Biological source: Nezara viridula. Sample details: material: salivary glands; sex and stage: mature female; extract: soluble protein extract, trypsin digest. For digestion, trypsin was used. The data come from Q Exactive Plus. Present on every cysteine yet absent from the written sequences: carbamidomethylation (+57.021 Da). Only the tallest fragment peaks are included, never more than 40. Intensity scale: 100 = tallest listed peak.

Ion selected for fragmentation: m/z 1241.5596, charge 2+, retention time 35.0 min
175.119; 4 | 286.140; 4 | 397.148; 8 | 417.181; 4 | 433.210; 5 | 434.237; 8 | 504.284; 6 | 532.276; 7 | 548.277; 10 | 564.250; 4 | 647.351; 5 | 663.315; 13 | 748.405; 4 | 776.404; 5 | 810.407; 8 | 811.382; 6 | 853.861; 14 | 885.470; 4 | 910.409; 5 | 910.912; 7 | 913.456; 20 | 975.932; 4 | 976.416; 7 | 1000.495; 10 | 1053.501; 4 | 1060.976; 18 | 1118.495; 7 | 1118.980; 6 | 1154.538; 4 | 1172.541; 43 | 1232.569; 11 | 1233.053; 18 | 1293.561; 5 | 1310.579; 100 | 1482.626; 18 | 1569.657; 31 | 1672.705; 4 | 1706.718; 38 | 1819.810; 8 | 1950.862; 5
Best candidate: FVDGLMIHSGDPCNEYVNSATR
Estimated confidence: 0.99
Other possibilities: nothing close
Modifications: only the fixed ones
Error: -0.3 ppm
Bonds covered: 14 of 21
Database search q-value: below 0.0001
Species: Nezara viridula
Observed mass: 2481.105 Da
Ion assignments: 175.12: y1, 434.24: y4, 548.28: y5, 647.35: y6, 810.41: y7, 1053.50: y9, 1310.58: y11, 1482.63: y13, 1569.66: y14, 1706.72: y15, 853.86: y15^2, 1819.81: y16, 910.41: y16^2, 1950.86: y17, 975.93: y17^2, 1060.98: y19^2, 1118.50: y20^2, 532.28: b5, 663.32: b6, 776.40: b7, 913.46: b8, 1000.50: b9, 1172.54: b11, 1672.71: b15, 1293.56: y11-NH3, 1154.54: b11-H2O, 504.28: a5, 748.41: a7, 885.47: a8, 1232.57: p-H2O^2, 1233.05: p-NH3^2, 286.14: internal DGL, 397.15: internal HSGD, 417.18: internal DGLM, 910.91: y16^2 isotope